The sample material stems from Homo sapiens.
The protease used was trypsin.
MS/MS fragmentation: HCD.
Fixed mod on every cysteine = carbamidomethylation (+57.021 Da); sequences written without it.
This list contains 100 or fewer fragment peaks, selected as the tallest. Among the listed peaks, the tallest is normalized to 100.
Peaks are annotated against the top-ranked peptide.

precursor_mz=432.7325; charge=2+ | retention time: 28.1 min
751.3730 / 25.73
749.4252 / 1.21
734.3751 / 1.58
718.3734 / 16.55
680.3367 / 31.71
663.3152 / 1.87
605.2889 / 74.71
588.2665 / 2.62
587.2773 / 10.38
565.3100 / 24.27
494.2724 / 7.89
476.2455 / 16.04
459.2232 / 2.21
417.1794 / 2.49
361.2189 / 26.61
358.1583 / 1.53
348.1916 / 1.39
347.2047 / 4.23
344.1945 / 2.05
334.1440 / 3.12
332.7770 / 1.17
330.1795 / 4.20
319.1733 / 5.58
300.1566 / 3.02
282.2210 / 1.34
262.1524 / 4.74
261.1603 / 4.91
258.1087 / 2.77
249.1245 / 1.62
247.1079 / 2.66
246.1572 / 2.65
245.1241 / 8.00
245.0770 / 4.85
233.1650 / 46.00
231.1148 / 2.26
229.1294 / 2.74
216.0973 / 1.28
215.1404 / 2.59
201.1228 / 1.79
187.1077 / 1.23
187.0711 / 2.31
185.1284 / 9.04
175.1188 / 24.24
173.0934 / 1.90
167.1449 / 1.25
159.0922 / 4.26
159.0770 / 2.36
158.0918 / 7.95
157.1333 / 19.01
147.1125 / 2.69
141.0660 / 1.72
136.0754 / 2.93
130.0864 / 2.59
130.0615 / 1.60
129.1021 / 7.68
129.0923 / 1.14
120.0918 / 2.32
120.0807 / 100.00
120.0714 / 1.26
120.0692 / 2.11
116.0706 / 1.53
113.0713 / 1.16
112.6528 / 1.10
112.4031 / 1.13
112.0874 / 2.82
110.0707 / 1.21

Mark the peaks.
175.1188 -> y1 +R; 246.1572 -> y2 +A; 347.2047 -> y3 +T; 494.2724 -> y4 +F; 565.3100 -> y5 +A; 680.3367 -> y6 +D; 751.3730 -> y7 +A; 185.1284 -> b2 +IA; 300.1566 -> b3 +D; 158.0918 -> y1-NH3; 229.1294 -> y2-NH3; 330.1795 -> y3-NH3; 663.3152 -> y6-NH3; 157.1333 -> a2; 159.0770 -> internal AD-CO; 173.0934 -> internal TA; 187.0711 -> internal AD; 231.1148 -> internal FT-H2O; 249.1245 -> internal FT; 258.1087 -> internal ADA; 112.0874 -> R-NH3 immonium; 120.0807 -> F immonium

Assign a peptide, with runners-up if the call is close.
IADAFTAR, probability 99%